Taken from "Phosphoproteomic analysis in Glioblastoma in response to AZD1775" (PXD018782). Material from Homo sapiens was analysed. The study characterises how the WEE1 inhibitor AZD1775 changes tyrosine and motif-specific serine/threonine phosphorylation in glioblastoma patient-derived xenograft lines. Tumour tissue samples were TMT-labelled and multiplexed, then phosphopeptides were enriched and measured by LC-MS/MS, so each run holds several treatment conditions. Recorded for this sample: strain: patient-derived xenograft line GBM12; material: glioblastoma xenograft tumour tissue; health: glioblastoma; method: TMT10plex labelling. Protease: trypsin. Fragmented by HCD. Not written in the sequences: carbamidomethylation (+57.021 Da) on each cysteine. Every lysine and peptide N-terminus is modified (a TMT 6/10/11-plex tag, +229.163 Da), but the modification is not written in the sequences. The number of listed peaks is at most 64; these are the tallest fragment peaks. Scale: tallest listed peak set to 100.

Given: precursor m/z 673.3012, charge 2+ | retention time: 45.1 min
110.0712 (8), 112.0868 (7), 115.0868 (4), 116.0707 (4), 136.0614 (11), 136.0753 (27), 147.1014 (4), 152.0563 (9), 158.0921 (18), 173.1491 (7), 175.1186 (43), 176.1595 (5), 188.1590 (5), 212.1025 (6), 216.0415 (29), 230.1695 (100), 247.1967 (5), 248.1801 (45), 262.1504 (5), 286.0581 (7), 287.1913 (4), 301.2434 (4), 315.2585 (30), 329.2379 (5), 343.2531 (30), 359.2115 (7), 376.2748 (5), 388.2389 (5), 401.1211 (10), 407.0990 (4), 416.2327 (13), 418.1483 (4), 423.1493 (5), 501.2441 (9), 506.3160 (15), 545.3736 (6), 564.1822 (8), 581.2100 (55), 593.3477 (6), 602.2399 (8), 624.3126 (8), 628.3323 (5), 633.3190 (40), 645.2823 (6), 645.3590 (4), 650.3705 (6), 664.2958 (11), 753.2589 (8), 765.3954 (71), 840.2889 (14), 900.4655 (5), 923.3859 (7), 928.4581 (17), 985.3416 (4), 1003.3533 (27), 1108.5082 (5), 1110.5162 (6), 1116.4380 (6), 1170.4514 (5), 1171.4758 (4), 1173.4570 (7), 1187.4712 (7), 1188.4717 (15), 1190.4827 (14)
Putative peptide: IYSGDYY(ph)R
Match probability: 75%
Alternatives: LYSGDYY(ph)R, probability 25%
Measured neutral mass: 1344.588 Da
Peak identities under the best match:
- immonium R-NH3, 112.0868
- immonium Y, 136.0753
- y1-NH3, 158.0921
- y1, 175.1186
- immonium Y(ph), 216.0415
- cleaved tag, 230.1695
- a1, 315.2585
- b1, 343.2531
- y2-NH3, 401.1211
- int(YY(ph)), 407.0990
- y2, 418.1483
- int(YSGD), 423.1493
- b2, 506.3160
- y3-NH3, 564.1822
- y3, 581.2100
- b3, 593.3477
- parent-H3PO4++, 624.3126
- b4, 650.3705
- parent-H2O++, 664.2958
- y5, 753.2589
- b5, 765.3954
- y6, 840.2889
- a6, 900.4655
- b6, 928.4581
- y7-H2O, 985.3416
- y7, 1003.3533